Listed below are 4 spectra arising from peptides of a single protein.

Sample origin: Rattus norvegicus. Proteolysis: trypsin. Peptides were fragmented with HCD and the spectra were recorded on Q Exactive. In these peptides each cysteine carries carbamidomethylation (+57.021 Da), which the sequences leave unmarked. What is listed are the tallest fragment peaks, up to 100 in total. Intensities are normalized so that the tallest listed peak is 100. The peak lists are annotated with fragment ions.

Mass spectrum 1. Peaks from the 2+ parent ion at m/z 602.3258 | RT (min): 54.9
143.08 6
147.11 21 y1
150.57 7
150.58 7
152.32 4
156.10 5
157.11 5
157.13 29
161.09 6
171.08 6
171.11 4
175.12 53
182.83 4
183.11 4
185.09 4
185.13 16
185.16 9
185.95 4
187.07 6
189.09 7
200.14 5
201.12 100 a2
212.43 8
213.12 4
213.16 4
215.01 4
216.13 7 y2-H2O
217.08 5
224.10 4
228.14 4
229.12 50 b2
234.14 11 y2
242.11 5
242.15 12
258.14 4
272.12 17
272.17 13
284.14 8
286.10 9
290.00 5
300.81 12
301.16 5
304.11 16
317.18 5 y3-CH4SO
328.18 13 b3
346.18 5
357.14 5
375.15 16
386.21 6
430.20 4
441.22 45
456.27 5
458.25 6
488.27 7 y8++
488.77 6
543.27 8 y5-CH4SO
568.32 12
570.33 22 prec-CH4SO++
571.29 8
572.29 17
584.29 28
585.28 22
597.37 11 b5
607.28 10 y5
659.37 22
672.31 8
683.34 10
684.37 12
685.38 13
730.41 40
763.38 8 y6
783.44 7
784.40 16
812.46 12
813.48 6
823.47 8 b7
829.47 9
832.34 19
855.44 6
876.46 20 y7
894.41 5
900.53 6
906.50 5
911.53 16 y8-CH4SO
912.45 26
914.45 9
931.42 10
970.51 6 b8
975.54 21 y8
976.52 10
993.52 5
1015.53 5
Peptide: DIVLRPEM[+15.9949]SK (secure, 99%)

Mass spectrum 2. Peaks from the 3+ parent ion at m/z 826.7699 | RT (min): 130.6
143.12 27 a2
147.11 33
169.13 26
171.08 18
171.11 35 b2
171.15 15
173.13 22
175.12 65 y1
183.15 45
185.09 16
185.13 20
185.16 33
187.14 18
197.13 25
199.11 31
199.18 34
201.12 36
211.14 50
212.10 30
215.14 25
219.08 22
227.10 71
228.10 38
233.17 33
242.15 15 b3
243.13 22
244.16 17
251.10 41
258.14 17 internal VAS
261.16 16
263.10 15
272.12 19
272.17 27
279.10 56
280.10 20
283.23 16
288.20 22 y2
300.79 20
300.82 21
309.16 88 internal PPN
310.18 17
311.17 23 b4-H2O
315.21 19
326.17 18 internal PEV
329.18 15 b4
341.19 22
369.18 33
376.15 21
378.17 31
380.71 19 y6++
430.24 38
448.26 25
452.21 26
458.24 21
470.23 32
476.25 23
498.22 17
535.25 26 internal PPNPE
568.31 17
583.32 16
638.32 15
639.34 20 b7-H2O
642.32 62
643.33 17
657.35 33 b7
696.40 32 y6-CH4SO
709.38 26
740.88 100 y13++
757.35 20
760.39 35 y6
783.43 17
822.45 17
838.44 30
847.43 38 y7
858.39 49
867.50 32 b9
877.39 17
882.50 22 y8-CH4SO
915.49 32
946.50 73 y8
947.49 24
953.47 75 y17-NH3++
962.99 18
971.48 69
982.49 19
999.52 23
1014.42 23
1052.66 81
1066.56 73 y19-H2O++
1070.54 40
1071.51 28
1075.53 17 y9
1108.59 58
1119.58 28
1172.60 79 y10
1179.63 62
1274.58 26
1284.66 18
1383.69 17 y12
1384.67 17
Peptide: AVASLNTPLMPPNPEVSPM[+15.9949]EVIR (probable, 90%)

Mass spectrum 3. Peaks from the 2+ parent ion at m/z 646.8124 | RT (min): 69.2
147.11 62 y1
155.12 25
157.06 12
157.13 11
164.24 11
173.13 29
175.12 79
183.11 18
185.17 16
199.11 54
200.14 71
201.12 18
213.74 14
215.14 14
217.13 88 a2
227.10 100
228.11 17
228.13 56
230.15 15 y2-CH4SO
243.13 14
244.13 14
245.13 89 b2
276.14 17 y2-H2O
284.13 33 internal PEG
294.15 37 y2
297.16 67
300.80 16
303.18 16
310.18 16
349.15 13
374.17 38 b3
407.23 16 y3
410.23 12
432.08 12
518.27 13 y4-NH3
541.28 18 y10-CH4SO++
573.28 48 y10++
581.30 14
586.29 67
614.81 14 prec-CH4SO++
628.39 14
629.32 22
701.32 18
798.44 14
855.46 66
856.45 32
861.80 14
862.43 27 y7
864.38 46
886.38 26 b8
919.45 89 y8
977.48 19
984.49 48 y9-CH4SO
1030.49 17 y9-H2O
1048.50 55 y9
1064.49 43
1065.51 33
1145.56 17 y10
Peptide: FPEGPTEQLM[+15.9949]K (secure, 99%)

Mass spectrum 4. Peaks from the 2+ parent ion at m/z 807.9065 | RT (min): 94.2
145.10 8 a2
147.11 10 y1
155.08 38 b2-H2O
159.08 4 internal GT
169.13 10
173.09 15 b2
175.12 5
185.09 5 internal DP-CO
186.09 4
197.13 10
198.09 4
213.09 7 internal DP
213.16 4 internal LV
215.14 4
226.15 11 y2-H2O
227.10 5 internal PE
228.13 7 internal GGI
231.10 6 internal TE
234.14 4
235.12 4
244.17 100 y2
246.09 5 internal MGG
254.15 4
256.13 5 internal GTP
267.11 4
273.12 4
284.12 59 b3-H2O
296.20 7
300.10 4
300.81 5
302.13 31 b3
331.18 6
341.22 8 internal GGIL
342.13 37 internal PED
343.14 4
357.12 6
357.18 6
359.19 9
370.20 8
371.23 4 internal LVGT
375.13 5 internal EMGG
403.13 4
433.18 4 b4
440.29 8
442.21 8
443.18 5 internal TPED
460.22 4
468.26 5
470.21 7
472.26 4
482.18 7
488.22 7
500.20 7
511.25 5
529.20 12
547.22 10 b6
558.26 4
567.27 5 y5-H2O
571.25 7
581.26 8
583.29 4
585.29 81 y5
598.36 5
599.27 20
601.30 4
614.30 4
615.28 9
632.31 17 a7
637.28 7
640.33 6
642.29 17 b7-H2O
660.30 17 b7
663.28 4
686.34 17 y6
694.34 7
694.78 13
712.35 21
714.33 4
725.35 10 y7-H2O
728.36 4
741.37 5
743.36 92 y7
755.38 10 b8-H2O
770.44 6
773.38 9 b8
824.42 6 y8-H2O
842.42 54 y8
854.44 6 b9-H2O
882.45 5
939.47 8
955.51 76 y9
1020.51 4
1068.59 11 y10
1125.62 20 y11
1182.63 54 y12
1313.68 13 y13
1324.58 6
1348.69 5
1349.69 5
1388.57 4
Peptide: ATEMGGILVGTPEDPK (secure, 99%)

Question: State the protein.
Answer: Bifunctional epoxide hydrolase 2 (Ephx2, P80299).

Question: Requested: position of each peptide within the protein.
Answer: FPEGPTEQLMK (45-55), AVASLNTPLMPPNPEVSPMEVIR (352-374), ATEMGGILVGTPEDPK (421-436), DIVLRPEMSK (495-504).

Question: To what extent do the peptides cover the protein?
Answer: A total of 60 of 554 residues (11%).